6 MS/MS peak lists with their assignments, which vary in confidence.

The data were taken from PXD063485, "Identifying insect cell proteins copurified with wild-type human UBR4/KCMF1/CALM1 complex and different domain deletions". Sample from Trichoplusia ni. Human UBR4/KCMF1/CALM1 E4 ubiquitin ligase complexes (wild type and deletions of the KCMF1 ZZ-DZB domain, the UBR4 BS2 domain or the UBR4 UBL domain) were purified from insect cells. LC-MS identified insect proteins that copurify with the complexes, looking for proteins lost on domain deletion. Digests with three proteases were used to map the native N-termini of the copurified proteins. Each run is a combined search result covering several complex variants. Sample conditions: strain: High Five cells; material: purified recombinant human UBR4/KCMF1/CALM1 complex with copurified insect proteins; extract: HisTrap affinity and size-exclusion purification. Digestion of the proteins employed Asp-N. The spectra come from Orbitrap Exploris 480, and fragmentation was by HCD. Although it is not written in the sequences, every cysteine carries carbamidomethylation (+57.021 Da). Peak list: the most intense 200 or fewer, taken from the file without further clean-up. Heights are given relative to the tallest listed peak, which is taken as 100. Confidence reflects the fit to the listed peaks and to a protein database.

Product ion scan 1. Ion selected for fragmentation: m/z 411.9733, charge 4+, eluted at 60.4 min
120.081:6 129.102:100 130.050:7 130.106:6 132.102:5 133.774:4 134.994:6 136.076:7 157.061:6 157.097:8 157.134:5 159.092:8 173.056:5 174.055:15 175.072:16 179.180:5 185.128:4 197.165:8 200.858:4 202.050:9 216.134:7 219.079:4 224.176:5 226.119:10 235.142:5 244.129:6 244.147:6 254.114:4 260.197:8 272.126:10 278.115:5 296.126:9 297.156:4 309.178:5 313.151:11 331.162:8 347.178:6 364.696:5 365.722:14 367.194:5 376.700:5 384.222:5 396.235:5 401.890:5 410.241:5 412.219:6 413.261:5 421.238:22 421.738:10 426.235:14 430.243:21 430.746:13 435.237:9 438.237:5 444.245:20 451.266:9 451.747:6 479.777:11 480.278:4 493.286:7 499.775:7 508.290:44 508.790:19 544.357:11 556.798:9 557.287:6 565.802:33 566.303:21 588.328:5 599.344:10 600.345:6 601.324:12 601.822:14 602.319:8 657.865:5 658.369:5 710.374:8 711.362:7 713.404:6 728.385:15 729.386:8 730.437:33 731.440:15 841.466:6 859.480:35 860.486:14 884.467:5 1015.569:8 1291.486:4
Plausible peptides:
#1 DSKLAN(+0.98)GVEWRQKL (0.98)
Annotated peaks: y1 +L 132.102; y2 +K 260.197; y4 +RQ 544.357; y5 +W 730.437; y5^2+ 365.722; y5^3+ 244.147; y6 +E 859.480; y6^2+ 430.243; y7^2+ +V 479.777; y8 +G 1015.569; y8^2+ 508.290; y9^2+ +N(+0.98) 565.802; y10^2+ +A 601.324; y11^2+ +L 657.865; b3 +DSK 331.162; b4 +L 444.245; y5-NH3 713.404; y6-H2O 841.466; y6-H2O^2+ 421.238; y8-NH3^2+ 499.775; y9-H2O^2+ 556.798; y9-NH3^2+ 557.287; b3-H2O 313.151; b4-H2O 426.235; a2 175.072; internal GV-CO 129.102; internal GV 157.097; internal LA-CO 157.134; internal N(+0.98)G 173.056; internal LA 185.128; internal SK 216.134; internal N(+0.98)GV 272.126; internal RQK 413.261; internal WRQK 599.344; W immonium 159.092; internal GV-CO iso1 130.106; y6-H2O^2+ iso1 421.738; y6^2+ iso1 430.746; y7^2+ iso1 480.278; y8^2+ iso1 508.790; y9^2+ iso1 566.303; internal WRQK iso1 600.345; y10^2+ iso1 601.822; y10^2+ iso2 602.319; y11^2+ iso1 658.369; y5 iso1 731.440; y6 iso1 860.486

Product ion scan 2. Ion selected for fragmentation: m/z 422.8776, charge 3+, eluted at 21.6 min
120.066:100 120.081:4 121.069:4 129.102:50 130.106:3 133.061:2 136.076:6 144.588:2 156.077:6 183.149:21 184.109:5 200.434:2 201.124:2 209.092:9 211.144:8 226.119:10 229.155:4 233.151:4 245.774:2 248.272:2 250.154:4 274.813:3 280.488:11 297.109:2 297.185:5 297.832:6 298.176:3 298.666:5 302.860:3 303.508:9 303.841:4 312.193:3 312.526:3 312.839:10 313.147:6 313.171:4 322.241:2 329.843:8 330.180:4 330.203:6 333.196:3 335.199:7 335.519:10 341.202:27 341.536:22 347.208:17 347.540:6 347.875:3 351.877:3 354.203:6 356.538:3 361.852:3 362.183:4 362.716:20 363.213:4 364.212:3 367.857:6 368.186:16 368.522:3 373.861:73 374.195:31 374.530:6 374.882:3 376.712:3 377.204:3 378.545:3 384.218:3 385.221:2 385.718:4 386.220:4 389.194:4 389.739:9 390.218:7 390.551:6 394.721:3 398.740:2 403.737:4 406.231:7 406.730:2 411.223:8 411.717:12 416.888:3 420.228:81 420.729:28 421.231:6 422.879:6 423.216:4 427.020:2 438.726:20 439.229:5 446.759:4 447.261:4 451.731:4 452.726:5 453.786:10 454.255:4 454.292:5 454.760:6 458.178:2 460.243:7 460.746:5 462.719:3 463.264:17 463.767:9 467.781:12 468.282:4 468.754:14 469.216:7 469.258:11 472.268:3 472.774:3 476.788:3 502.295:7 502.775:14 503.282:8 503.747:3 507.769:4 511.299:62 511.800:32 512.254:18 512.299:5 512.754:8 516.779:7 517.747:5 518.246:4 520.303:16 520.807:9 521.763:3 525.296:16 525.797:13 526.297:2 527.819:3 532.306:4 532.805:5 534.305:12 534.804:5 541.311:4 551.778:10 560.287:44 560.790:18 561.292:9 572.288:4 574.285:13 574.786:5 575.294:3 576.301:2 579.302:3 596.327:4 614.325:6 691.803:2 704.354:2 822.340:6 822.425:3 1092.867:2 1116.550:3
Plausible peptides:
#1 DKVRDRS(+79.97)PLT (0.98)
Annotated peaks: y1 +T 120.066; y2 +L 233.151; y3 +P 330.203; y7^2+ 462.719; y8^2+ +V 512.254; b4^2+ 250.154; b5 +D 614.325; b6^2+ +R 385.718; b7^2+ +S(+79.97) 469.216; b8^2+ +P 517.747; b9^2+ +L 574.285; y3-H2O 312.193; y8-H3PO4^2+ 463.264; y8-NH3^2+ 503.747; b2-H2O 226.119; b6-H2O^2+ 376.712; b6-NH3^2+ 377.204; b7-H3PO4^2+ 420.228; b8-H3PO4^2+ 468.754; b9-H3PO4^2+ 525.296; prec-H3PO4^3+ 390.218; prec^3+ 422.879; y1 iso1 121.069; prec-H3PO4^3+ iso1 390.551; b7-H3PO4^2+ iso1 420.729; b7-H3PO4^2+ iso2 421.231; prec^3+ iso1 423.216; y8-H3PO4^2+ iso1 463.767; b8-H3PO4^2+ iso1 469.258; y8^2+ iso1 512.754; b8^2+ iso1 518.246; b9-H3PO4^2+ iso1 525.797; b9-H3PO4^2+ iso2 526.297; b9^2+ iso1 574.786

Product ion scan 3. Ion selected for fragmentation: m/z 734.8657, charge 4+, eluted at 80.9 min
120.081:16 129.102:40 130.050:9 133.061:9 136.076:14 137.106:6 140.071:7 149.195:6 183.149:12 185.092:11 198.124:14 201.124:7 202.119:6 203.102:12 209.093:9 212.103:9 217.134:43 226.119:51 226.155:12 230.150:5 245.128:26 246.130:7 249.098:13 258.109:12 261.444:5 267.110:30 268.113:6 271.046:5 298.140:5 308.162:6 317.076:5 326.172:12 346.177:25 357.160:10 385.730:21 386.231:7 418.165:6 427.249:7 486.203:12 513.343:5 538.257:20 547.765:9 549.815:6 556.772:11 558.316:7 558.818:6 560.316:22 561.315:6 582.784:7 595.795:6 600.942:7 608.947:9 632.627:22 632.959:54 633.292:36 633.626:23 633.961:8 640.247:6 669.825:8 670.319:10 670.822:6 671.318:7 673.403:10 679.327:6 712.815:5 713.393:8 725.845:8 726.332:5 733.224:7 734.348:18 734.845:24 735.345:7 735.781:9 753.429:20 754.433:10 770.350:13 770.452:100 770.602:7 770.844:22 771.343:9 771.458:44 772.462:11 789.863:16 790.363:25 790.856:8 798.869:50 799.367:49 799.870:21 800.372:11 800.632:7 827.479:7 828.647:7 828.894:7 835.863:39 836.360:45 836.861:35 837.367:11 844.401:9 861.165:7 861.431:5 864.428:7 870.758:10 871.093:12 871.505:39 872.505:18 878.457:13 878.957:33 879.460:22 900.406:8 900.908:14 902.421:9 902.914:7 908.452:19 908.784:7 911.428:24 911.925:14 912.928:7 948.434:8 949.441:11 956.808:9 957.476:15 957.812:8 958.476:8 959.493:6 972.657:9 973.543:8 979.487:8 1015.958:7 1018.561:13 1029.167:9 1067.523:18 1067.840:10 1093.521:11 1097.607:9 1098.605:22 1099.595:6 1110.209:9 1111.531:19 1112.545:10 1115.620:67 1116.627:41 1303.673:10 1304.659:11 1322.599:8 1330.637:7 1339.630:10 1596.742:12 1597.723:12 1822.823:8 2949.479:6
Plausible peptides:
#1 EHCNVIRTTPMQEPQPFTPISRLAN (0.99)
Annotated peaks: y1 +N 133.061; y5 560.316; y6 +I 673.403; y7 +P 770.452; y7^2+ 385.730; y8 +T 871.505; y9 +F 1018.561; y10 +P 1115.620; y10^2+ 558.316; b2 +EH 267.110; b5 +CNV 640.247; b9 1111.531; b11 +PM 1339.630; b11^2+ 670.319; b13 +QE 1596.742; b13^2+ 798.869; b15^2+ +PQ 911.428; y7-NH3 753.429; y8-H2O^2+ 427.249; y10-H2O 1097.607; y10-NH3 1098.605; b2-H2O 249.098; b9-H2O 1093.521; b9-NH3^2+ 547.765; b10-H2O^2+ 595.795; b11-NH3 1322.599; b12-NH3^2+ 725.845; b13-H2O^2+ 789.863; b13-NH3^2+ 790.363; b15-H2O^2+ 902.421; prec^3+ 979.487; internal PFT 346.177; internal PMQ 357.160; internal PMQE 486.203; F immonium 120.081; b2 iso1 268.113; y7^2+ iso1 386.231; y10^2+ iso1 558.818; y5 iso1 561.315; b11^2+ iso1 670.822; b11^2+ iso2 671.318; y7-NH3 iso1 754.433; b13^2+ iso1 799.367; b13^2+ iso2 799.870; b13^2+ iso3 800.372; y8 iso1 872.505; b15^2+ iso1 911.925; b9 iso1 1112.545; y10 iso1 1116.627

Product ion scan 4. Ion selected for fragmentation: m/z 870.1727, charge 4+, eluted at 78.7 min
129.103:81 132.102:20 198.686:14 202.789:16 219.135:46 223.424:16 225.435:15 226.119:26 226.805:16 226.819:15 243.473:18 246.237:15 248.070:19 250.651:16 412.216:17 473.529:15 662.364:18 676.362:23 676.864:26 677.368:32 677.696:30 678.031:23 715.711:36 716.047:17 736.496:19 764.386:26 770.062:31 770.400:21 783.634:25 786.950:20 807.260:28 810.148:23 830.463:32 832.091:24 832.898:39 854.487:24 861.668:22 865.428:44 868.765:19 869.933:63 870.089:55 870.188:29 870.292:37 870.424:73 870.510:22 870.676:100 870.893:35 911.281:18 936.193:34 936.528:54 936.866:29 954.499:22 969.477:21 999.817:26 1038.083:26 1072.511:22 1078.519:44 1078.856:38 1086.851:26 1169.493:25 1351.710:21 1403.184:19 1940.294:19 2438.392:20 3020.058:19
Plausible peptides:
#1 DKQSPLREIFHWKNLHNYGEQKCSCTSL at M+2 (0.55)
Annotated peaks: y1 +L 132.102; y2 +S 219.135; y10 1169.493; b8 954.499; b11 +IFH 1351.710; b11^2+ 676.362; b16^3+ 677.368; b2-H2O 226.119; prec-NH3^4+ 865.428; b11^2+ iso1 676.864; b16^3+ iso1 677.696; b16^3+ iso2 678.031

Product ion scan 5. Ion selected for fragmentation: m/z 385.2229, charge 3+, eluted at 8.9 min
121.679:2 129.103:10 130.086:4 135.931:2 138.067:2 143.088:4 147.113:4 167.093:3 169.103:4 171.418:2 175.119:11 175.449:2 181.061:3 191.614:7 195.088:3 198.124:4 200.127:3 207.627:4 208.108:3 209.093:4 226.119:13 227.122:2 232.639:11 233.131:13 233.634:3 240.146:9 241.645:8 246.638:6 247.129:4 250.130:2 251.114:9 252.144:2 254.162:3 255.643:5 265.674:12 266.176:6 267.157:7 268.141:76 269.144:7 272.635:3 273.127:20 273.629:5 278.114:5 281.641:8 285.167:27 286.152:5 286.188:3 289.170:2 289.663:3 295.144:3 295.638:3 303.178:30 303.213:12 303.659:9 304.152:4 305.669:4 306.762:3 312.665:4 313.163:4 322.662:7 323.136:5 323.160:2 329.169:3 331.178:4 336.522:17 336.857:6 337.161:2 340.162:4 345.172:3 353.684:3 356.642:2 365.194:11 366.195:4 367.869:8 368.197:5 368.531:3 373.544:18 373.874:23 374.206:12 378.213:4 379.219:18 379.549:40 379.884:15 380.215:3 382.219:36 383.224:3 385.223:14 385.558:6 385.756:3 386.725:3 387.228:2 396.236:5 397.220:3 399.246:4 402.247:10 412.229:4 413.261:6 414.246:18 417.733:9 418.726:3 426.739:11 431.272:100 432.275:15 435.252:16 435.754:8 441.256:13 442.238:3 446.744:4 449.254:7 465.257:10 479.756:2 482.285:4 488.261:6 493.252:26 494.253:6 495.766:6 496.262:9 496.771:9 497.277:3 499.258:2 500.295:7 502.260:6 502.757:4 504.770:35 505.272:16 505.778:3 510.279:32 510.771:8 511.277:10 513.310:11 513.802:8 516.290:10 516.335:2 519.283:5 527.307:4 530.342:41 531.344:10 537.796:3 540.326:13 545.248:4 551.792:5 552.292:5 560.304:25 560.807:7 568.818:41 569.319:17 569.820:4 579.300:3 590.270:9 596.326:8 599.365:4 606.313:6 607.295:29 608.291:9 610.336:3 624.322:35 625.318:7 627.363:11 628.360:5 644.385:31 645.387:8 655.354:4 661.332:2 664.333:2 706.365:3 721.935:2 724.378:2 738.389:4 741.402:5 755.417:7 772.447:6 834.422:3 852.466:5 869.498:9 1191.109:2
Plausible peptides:
#1 QRPQNVQRK (0.99)
Annotated peaks: y1 +K 147.113; y2 +R 303.213; y3 +Q 431.272; y4 +V 530.342; y4^2+ 265.674; y5 +N 644.385; y6 +Q 772.447; y7 +P 869.498; y7^2+ 435.252; b2 +QR 285.167; b2^2+ 143.088; b3 +P 382.219; b3^2+ 191.614; b4 +Q 510.279; b4^2+ 255.643; b5 +N 624.322; b5^2+ 312.665; y1-H2O 129.103; y1-NH3 130.086; y2-NH3 286.188; y3-H2O 413.261; y3-NH3 414.246; y3-NH3^2+ 207.627; y5-NH3 627.363; y6-NH3 755.417; y6-NH3^2+ 378.213; y7-NH3 852.466; y7-NH3^2+ 426.739; b2-H2O 267.157; b2-NH3 268.141; b3-NH3 365.194; b4-NH3 493.252; b4-H2O^2+ 246.638; b4-NH3^2+ 247.129; b5-H2O 606.313; b5-NH3 607.295; b5-H2O^2+ 303.659; b5-NH3^2+ 304.152; b6-NH3 706.365; b6-NH3^2+ 353.684; b7-NH3 834.422; b8-NH3^2+ 495.766; a4 482.285; a5 596.326; prec-H2O^3+ 379.219; prec-NH3^3+ 379.549; prec^3+ 385.223; internal PQ-CO 198.124; internal PQ 226.119; internal RP 254.162; internal PQN 340.162; internal RPQN 496.262; internal PQ iso1 227.122; y4^2+ iso1 266.176; b2-NH3 iso1 269.144; b3-NH3 iso1 366.195; prec-NH3^3+ iso1 379.884; prec-NH3^3+ iso2 380.215; b3 iso1 383.224; prec^3+ iso1 385.558; y3 iso1 432.275; y7^2+ iso1 435.754; b4-NH3 iso1 494.253; b4 iso1 511.277; y4 iso1 531.344; y5 iso1 645.387

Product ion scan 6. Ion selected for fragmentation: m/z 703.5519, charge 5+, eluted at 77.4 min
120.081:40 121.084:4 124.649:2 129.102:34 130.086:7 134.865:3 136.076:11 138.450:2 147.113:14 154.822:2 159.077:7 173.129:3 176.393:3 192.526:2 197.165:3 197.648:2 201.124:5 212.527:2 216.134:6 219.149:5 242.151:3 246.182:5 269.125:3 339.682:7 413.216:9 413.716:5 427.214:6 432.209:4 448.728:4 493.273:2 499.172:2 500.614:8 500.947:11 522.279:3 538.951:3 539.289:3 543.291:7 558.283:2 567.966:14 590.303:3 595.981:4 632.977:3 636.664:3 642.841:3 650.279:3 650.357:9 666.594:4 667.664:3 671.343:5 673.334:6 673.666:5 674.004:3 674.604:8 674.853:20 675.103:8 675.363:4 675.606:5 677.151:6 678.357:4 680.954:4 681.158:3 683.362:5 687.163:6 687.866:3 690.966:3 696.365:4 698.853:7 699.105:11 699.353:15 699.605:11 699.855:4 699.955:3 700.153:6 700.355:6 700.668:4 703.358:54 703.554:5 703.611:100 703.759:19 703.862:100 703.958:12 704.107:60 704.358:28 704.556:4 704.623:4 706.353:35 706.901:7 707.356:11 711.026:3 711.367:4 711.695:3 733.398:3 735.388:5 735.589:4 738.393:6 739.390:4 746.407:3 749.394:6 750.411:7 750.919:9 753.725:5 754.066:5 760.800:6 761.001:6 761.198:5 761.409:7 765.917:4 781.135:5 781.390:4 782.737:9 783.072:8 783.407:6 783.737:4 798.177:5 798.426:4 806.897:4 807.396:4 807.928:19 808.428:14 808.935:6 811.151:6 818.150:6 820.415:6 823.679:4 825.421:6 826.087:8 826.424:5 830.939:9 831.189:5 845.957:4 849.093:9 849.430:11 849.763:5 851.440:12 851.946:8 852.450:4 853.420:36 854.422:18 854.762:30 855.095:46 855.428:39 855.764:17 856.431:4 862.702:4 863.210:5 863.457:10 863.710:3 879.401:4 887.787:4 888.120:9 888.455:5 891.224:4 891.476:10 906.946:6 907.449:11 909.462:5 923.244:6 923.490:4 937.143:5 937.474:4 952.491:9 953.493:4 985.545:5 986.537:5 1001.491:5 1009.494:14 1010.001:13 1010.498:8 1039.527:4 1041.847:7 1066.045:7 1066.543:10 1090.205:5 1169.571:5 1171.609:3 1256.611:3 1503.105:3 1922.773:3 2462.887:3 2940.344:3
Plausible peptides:
#1 DLRGTYFVSESKISNDSN(+0.98)SLKETARGTYFVK (0.95)
Annotated peaks: y1 +K 147.113; y2 +V 246.182; y10 1171.609; y11^2+ +K 650.357; y12^2+ +L 706.901; y13^2+ +S 750.411; y13^3+ 500.614; y14^2+ +N(+0.98) 807.928; y14^3+ 538.951; y15^2+ +S 851.440; y15^3+ 567.966; y18^2+ +SND 1009.494; y18^3+ 673.334; y19^2+ +I 1066.045; y19^3+ 711.026; y20^3+ +K 753.725; y21^3+ +S 782.737; y24^3+ +VSE 887.787; b5 543.291; b6 +Y 706.353; b7 +F 853.420; b7^2+ 427.214; b8 +V 952.491; b9 +S 1039.527; b16^2+ 906.946; b29^3+ 1090.205; y1-H2O 129.102; y1-NH3 130.086; y6-H2O 696.365; a2 201.124; a6 678.357; a7 825.421; prec-H2O^5+ 699.955; prec-NH3^5+ 700.153; prec^5+ 703.554; internal GT 159.077; internal SK 216.134; internal SESK 432.209; F immonium 120.081; Y immonium 136.076; F immonium iso1 121.084; y13^3+ iso1 500.947; y14^3+ iso1 539.289; y18^3+ iso1 673.666; y18^3+ iso2 674.004; prec-NH3^5+ iso1 700.355; prec^5+ iso1 703.759; prec^5+ iso2 703.958; b6 iso1 707.356; y19^3+ iso1 711.367; y19^3+ iso2 711.695; y13^2+ iso1 750.919; y20^3+ iso1 754.066; y21^3+ iso1 783.072; y21^3+ iso2 783.407; y21^3+ iso3 783.737; y14^2+ iso1 808.428; y14^2+ iso2 808.935; a7 iso1 826.424; y15^2+ iso1 851.946; y15^2+ iso2 852.450; b7 iso1 854.422; y24^3+ iso1 888.120; y24^3+ iso2 888.455; b16^2+ iso1 907.449; b8 iso1 953.493; y18^2+ iso1 1010.001; y18^2+ iso2 1010.498; y19^2+ iso1 1066.543